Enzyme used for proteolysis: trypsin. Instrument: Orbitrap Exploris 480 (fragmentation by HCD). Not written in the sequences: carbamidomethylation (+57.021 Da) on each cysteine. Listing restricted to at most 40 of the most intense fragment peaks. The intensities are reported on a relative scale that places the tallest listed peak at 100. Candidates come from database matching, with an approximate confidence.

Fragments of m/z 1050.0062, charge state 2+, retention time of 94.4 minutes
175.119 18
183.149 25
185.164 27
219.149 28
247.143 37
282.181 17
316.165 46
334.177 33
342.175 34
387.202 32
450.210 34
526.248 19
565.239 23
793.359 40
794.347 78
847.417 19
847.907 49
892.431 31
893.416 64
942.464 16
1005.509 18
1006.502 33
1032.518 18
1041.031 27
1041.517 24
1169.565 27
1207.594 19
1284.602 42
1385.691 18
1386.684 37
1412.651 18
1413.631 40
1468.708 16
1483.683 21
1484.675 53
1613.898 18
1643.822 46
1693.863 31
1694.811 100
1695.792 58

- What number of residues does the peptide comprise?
  Number of residues: 20.

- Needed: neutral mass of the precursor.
  2097.998 Da = 2 × (m/z − 1.00728).

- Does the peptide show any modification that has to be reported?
  Modified: yes (deamidation on N16).

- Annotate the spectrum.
    175.119 y1 +R
  450.210 y4 +GMS
  565.239 y5 +N[+0.9840]
  794.347 y8 +GTA
  893.416 y9 +V
  1006.502 y10 +I
  1169.565 y11 +Y
  1284.602 y12 +D
  1413.631 y13 +E
  1484.675 y14 +A
  1694.811 y16 +PI
  847.907 y16²⁺
  247.143 b2 +VF
  334.177 b3 +S
  316.165 b3-H2O
  387.202 b4-H2O
  219.149 a2
  282.181 int(API)
  526.248 int(PIAED)

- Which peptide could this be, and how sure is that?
  1. VFSAPIAEDYIVGTAN[+0.9840]GMSR: 98%

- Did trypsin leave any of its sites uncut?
  Missed cleavages: none.

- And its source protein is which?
  3-methyl-2-oxobutanoate dehydrogenase (2-methylpropanoyl-transferring) (BT_0312, Q8AB00, Bacteroides thetaiotaomicron), residues 401 to 420 (not unique: other genes encoding it, 18).